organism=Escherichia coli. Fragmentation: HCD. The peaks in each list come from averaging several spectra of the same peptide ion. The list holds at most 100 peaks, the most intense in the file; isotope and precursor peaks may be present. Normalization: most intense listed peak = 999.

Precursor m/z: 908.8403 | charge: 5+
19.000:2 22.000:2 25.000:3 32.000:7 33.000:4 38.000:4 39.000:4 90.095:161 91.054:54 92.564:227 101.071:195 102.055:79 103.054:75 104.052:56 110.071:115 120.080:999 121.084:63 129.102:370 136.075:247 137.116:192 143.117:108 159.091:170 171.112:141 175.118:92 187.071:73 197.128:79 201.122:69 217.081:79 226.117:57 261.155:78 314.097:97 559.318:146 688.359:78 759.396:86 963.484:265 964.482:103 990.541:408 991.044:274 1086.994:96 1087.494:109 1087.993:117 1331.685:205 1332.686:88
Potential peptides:
1. ADAQKAADNKKPVNSWTCEDFLAVDESFQPTAVGFAEALNNK [low, 60%]
Annotation: 101.071 imm. Q | 102.055 imm. E | 120.080 imm. F | 121.084 imm. F isotope | 129.102 y1-H2O | 143.117 internal-AV-CO | 159.091 imm. W | 171.112 internal-AV | 187.071 b2 | 197.128 internal-PV | 217.081 internal-ES | 226.117 internal-QP | 261.155 y2 | 559.318 y5 | 688.359 y6 | 759.396 y7 | 963.484 y9 | 964.482 y9 isotope | 1086.994 b20(2+) | 1087.494 b20(2+) isotope | 1087.993 b20(2+) 2nd isotope | 1331.685 y13 | 1332.686 y13 isotope